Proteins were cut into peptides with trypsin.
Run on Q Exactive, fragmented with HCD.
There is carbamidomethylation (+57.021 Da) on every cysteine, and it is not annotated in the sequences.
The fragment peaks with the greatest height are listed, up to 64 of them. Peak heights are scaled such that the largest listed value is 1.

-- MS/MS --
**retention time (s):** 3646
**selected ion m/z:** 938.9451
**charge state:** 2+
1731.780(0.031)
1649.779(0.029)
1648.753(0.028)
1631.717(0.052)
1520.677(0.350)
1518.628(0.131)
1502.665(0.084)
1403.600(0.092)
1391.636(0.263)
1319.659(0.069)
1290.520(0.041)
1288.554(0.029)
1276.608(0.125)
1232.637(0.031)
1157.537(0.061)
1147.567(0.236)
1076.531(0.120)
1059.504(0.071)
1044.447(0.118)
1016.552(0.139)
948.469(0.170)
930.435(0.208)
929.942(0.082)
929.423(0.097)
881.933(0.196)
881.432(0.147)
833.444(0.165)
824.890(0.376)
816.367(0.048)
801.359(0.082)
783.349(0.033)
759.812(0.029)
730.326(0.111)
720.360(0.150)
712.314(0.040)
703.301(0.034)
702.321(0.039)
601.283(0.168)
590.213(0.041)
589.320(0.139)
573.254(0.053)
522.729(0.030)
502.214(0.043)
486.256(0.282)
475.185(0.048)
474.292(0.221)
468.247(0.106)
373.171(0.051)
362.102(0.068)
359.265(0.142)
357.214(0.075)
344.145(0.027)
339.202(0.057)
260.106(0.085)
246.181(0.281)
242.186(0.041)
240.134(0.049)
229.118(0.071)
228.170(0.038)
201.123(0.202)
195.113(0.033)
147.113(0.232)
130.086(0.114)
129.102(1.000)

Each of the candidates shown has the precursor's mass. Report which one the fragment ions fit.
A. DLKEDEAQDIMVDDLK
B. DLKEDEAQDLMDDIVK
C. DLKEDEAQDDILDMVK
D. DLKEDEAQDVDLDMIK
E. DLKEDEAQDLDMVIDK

Candidate B: DLKEDEAQDLMDDIVK.

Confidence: 99%
Peak assignments: y1-H2O 129.102, y1-NH3 130.086, y1 147.113, a2 201.123, y2-H2O 228.170, b2 229.118, LK internal 242.186, y2 246.181, b3-H2O 339.202, DDI internal 344.145, b3 357.214, y3 359.265, MDD internal 362.102, KED internal 373.171, b4-H2O 468.247, y4 474.292, DLMD internal 475.185, b4 486.256, KEDE internal 502.214, b9++ 522.729, y5 589.320, b5 601.283, b6-H2O 712.314, y6 720.360, b6 730.326, b13++ 759.812, b7-H2O 783.349, b7 801.359, b14++ 816.367, y14++ 824.890, y7 833.444, y15++ 881.432, y15++ iso1 881.933, b8 929.423, precursor-H2O++ 929.942, precursor-NH3++ 930.435, y8 948.469, b9 1044.447, y9-NH3 1059.504, y9 1076.531, y10 1147.567, b10 1157.537, y11 1276.608, y12 1391.636, b12 1403.600, y13-H2O 1502.665, b13 1518.628, y13 1520.677, b14 1631.717